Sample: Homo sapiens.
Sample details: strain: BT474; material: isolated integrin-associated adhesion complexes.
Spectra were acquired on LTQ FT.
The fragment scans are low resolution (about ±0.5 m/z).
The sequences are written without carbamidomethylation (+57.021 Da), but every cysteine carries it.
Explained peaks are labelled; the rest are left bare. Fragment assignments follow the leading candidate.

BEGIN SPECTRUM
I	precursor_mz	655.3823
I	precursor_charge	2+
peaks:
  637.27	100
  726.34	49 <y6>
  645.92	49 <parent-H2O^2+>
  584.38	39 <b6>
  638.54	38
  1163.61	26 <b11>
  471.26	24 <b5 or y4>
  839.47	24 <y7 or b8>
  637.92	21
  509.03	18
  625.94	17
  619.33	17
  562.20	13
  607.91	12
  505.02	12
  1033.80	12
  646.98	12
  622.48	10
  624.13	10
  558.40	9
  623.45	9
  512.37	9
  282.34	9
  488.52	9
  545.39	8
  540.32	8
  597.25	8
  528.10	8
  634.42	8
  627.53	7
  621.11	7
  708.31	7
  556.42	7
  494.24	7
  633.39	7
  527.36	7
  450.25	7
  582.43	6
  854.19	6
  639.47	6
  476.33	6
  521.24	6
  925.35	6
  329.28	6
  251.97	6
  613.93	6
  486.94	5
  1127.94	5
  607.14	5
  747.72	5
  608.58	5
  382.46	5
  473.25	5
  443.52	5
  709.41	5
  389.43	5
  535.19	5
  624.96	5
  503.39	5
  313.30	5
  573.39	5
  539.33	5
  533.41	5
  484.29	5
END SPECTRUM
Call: GP[Oxidation]VGK[Oxidation]P[Oxidation]VRQPVK
ID confidence: tentative
Could also be: GP[Oxidation]VGK[Oxidation]PVRQP[Oxidation]VK [doubtful]
Neutral mass: 1308.750 Da